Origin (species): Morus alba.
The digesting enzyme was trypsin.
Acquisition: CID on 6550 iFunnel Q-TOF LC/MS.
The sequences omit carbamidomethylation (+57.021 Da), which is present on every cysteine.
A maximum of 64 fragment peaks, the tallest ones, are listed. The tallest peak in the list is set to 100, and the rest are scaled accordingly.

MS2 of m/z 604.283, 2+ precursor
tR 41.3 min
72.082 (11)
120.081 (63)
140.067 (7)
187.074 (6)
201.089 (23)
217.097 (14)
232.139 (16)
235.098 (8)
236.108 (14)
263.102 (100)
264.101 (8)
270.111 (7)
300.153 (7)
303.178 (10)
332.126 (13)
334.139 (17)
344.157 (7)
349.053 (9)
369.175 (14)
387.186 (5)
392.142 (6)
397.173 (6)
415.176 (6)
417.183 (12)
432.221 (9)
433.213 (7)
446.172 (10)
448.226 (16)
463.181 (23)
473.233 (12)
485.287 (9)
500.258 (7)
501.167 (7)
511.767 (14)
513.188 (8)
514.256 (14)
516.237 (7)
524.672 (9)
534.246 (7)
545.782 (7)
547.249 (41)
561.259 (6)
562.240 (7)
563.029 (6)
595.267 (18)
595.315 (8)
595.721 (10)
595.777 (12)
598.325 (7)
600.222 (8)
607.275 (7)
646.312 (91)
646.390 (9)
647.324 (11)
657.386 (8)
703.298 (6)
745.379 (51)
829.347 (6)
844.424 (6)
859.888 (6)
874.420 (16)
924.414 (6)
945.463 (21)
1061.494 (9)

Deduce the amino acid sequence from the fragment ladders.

The precursor m/z of 604.283 at charge 2+ translates to a neutral mass of 1206.551 Da.

From the C-terminus, the y series, with water plus one proton (19.018) as its origin:
y2 232.139: +213.121 = a gap that could be G + R, or N + V
y3 303.178: +71.039 = A
y4 432.221: +129.043 = E
y5 547.249: +115.028 = D
y6 646.312: +99.063 = V
y7 745.379: +99.067 = V
y8 874.420: +129.041 = E
y9 945.463: +71.043 = A
From the last y ion to the intact peptide (MH+): 262.10 = a gap that could be D + F, or M + M

We read the b series from the N-terminus, starting from a proton (1.007):
b2 263.102: +262.095 = a gap that could be D + F, or M + M
b3 334.139: +71.037 = A
b4 463.181: +129.042 = E
b5 562.240: +99.059 = V

Combined: <gap 262.095>AEVVDEA<gap 213.121>. These steps give only the mass of each gap.

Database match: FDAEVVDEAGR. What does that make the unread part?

- FD: calculated 262.095, observed 262.095
- GR: calculated 213.123, observed 213.121
Whole peptide: calculated 1206.552 Da, measured 1206.551.

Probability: 0.99
Peak identities:
| m/z | ion |
|---|---|
| 72.082 | imm(V) |
| 120.081 | imm(F) |
| 232.139 | y2 |
| 263.102 | b2 |
| 300.153 | int AEV |
| 303.178 | y3 |
| 334.139 | b3 |
| 432.221 | y4 |
| 463.181 | b4 |
| 473.233 | y9++ |
| 547.249 | y5 |
| 562.240 | b5 |
| 595.267 | parent-H2O++ |
| 595.777 | parent-NH3++ |
| 646.312 | y6 |
| 745.379 | y7 |
| 874.420 | y8 |
| 945.463 | y9 |